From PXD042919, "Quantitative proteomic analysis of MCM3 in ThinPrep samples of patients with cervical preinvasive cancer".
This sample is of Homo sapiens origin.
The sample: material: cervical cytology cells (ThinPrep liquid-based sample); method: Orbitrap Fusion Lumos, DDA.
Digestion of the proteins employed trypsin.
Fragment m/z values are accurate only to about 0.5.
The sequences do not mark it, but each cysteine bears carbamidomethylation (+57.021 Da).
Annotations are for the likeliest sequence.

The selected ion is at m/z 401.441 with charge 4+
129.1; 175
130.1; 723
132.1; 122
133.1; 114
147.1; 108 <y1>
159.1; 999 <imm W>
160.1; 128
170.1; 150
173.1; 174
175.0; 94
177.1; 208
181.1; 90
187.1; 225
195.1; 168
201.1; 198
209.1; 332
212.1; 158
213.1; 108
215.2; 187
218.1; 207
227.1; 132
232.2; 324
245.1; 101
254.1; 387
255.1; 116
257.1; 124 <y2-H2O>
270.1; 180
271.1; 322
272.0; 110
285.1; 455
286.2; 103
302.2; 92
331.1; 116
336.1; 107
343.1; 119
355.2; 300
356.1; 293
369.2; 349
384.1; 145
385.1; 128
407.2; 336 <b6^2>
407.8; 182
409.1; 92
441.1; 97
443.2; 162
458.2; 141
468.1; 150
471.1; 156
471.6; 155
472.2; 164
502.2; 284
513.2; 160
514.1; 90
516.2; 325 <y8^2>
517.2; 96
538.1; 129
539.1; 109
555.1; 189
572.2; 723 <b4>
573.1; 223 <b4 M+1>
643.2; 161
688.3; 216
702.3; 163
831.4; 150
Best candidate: WEQQLQEEQEQK
Reliability: weak, 60%
Precursor neutral mass: 1601.735 Da